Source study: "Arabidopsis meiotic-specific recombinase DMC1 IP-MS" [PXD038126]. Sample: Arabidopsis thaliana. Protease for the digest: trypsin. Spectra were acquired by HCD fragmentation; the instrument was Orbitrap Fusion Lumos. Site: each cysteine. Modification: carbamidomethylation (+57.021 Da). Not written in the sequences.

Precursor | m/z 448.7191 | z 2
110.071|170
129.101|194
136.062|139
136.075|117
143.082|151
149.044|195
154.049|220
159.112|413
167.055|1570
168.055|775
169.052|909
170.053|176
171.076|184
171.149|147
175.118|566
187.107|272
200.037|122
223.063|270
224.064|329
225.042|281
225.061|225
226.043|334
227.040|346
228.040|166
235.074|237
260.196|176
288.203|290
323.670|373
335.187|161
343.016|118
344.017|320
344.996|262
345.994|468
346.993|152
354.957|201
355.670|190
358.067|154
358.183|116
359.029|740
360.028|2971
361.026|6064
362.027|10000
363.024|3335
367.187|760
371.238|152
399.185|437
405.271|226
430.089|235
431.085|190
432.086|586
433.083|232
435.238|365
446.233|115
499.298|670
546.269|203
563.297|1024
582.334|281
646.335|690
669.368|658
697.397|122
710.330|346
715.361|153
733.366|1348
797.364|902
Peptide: VSM(ox)QM(ox)IR [90%]
Mods: oxidation on M3 and oxidation on M5
Monoisotopic mass: 895.4256 Da
Precursor error: -2.1 ppm
Intensity explained: 20%
Cleavages seen: 6 of 6
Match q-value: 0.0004
Precursor neutral mass: 895.424 Da
Order taken from the database: none
Fragment matches: 159.11 -> a2, 175.12 -> y1, 187.11 -> b2, 288.20 -> y2, 323.67 -> y5-CH4SO++, 355.67 -> y5++, 367.19 -> y6-CH4SO++, 371.24 -> y3-CH4SO, 399.19 -> y6++, 435.24 -> y3, 499.30 -> y4-CH4SO, 546.27 -> y4-NH3, 563.30 -> y4, 646.34 -> y5-CH4SO, 710.33 -> y5, 733.37 -> y6-CH4SO, 797.36 -> y6